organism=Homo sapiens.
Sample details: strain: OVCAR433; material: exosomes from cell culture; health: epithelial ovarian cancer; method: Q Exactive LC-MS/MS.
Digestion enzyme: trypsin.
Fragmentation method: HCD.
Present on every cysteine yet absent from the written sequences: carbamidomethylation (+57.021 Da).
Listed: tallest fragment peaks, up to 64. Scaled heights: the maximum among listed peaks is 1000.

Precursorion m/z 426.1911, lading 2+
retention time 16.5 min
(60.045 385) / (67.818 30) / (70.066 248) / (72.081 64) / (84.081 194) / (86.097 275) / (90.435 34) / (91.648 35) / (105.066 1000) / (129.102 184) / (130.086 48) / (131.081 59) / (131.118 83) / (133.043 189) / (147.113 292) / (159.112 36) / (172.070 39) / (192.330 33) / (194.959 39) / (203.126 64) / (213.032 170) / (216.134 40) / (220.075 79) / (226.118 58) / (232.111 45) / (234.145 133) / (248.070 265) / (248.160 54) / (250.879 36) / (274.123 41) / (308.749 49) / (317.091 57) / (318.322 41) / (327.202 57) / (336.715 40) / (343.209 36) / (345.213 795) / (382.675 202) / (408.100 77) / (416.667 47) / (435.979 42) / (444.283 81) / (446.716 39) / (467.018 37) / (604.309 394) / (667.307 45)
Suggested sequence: SCCVPTK
Confidence: 0.99
Mods: only the fixed ones
Precursor mass error: -0.1 ppm
Matched intensity: 57%
Order not shown by the fragments: none
Assigned peaks:
  60.045 a1
  70.066 immonium P
  72.081 immonium V
  84.081 immonium K-NH3
  129.102 y1-H2O
  130.086 y1-NH3
  133.043 immonium C(cam)
  147.113 y1
  220.075 a2
  248.070 b2
  248.160 y2
  327.202 y3-H2O
  345.213 y3
  382.675 y6 2+
  408.100 b3
  444.283 y4
  604.309 y5